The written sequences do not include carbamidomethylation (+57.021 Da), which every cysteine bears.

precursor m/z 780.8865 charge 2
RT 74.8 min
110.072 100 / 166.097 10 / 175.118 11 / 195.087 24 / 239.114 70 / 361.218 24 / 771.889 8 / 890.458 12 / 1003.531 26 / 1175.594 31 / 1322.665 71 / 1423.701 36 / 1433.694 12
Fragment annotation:
y1 +R: 175.118
y3 +VS: 361.218
y8: 890.458
y9 +I: 1003.531
y11 +GD: 1175.594
y12 +F: 1322.665
y13 +T: 1423.701
b2 +HT: 239.114
precursor-H2O²⁺: 771.889
imm H: 110.072
Leading candidate: HTFGDISEVVDVSR
Match confidence: confident, 99%
Elemental formula: C67H105N19O24
Monoisotopic mass: 1559.7580 Da
Mass error: +0.3 ppm
Explained intensity: 89%
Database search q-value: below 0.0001
From protein: Peptide chain release factor 2 (prfB, A0ACD4BA32)
Position in protein: 15-28
Measured neutral mass: 1559.758 Da

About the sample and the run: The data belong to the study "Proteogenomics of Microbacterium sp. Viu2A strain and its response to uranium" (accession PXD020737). This one is from Microbacterium sp. Peptides were generated by digestion with trypsin. MS used: Q Exactive HF.